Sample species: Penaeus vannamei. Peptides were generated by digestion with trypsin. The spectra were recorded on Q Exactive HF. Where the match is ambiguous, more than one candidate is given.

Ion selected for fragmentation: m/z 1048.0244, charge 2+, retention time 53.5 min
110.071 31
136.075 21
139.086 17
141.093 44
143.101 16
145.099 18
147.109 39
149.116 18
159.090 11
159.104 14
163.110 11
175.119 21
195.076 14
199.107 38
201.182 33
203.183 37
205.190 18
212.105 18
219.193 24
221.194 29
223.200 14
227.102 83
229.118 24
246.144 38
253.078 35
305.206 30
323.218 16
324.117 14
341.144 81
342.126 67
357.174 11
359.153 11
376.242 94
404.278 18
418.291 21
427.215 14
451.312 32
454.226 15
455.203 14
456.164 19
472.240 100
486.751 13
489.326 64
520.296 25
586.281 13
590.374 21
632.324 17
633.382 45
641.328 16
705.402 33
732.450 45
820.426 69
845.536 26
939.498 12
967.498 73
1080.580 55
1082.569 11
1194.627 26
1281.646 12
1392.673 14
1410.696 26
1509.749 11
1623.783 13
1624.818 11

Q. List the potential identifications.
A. (+304.21)-AITDDFINSEVNPENI
Assignment confidence: 0.99

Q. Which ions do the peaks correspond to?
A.
- y2-NH3, 229.118
- y2, 246.144
- internal NPE, 341.144
- y3-H2O, 357.174
- b1, 376.242
- y4-H2O, 454.226
- y4-NH3, 455.203
- y4, 472.240
- b2, 489.326
- y5, 586.281
- b3, 590.374
- b4, 705.402
- b5, 820.426
- a6, 939.498
- b6, 967.498
- b7, 1080.580
- b8, 1194.627
- b9, 1281.646
- b10-H2O, 1392.673
- b10, 1410.696
- b11, 1509.749
- b12, 1623.783

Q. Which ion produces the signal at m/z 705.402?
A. m/z 705.402 = b4; the first 4 residues (AITD), charge 1+.

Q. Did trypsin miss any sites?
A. No missed cleavages.

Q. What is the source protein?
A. glutamate carboxypeptidase II (C7M84_003149, A0A423TNU3), residues 64 to 79.

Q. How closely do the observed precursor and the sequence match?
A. m/z (calc) = 1048.0285; error = -3.9 ppm.